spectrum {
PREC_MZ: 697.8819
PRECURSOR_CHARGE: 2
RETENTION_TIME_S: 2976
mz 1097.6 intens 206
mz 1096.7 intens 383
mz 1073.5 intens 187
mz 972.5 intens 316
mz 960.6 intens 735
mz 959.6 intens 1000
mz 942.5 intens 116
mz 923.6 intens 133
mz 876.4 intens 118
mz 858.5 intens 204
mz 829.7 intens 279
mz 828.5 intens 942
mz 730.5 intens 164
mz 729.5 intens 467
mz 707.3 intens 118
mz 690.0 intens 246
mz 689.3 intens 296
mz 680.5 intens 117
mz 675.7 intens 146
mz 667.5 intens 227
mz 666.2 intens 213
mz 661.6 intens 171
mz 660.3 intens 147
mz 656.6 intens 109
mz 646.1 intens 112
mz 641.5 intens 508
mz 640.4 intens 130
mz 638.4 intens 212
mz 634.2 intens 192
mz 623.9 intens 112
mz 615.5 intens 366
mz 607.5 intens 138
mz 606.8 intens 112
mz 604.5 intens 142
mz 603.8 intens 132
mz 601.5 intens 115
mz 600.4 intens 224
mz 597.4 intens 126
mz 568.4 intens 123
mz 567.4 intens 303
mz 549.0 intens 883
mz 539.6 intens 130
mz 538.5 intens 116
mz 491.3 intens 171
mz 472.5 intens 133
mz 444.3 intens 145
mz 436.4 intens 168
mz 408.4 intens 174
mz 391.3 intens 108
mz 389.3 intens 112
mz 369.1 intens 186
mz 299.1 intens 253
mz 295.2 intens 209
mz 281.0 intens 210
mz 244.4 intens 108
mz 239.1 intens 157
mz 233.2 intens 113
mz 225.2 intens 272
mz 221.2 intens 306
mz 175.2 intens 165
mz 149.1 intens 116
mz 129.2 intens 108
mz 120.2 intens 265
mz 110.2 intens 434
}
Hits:
  LGQHMVEQLLAR, 0.99
Modifications: none
Monoisotopic mass: 1393.7500 Da
Mass error: -0.5 ppm
Intensity explained: 50%
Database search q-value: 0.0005
Protein: Sterol-4-alpha-carboxylate 3-dehydrogenase, decarboxylating (NSDHL, Q15738)
Residues: 49-60
Species: Homo sapiens
Termini: one end was not made by the enzyme
Order taken from the database: G2-Q3, L9-A11
Fragment ions:
m/z 175.2: y1
m/z 472.5: y4
m/z 600.4: y5
m/z 729.5: y6
m/z 828.5: y7
m/z 959.6: y8
m/z 1096.7: y9
m/z 549.0: y9²⁺
m/z 641.5: y11²⁺
m/z 436.4: b4
m/z 567.4: b5
m/z 408.4: a4
m/z 638.4: a6
m/z 110.2: imm(H)
m/z 568.4: b5 13C
m/z 601.5: y5 13C
m/z 730.5: y6 13C
m/z 829.7: y7 13C
m/z 960.6: y8 13C
m/z 1097.6: y9 13C

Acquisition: Sample source (organism): Homo sapiens. Peptides were generated by digestion with trypsin. Instrument: Orbitrap Fusion (fragmentation by HCD). Fragment m/z values are accurate only to about 0.5.